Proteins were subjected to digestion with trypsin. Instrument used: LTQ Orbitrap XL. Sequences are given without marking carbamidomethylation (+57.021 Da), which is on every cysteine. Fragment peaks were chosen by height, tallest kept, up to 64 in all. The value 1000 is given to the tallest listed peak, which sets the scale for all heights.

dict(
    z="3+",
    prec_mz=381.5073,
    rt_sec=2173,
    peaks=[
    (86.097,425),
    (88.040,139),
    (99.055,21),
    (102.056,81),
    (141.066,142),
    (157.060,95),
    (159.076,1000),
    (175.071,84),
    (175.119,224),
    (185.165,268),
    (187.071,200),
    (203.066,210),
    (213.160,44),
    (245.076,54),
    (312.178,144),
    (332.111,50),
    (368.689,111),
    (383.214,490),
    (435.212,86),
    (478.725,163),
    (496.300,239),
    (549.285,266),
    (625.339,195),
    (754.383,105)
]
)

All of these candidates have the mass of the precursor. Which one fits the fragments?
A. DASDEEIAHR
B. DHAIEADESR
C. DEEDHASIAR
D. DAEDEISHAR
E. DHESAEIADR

A; DASDEEIAHR. b and y ions matched: 9 for A, 1 for B, 2 for C, 4 for D and 1 for E.

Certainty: 0.99
Peak annotations: y1 175.12 | y2 312.18 | y3 383.21 | y4 496.30 | y5 625.34 | y6 754.38 | y7(2+) 435.21 | y8(2+) 478.73 | b2 187.07 | y6-H2O(2+) 368.69 | a1 88.04 | a2 159.08 | internal-SD-CO 175.07 | internal-SD 203.07 | internal-DE 245.08 | internal-SDE 332.11 | Imm-L/I 86.10 | Imm-E 102.06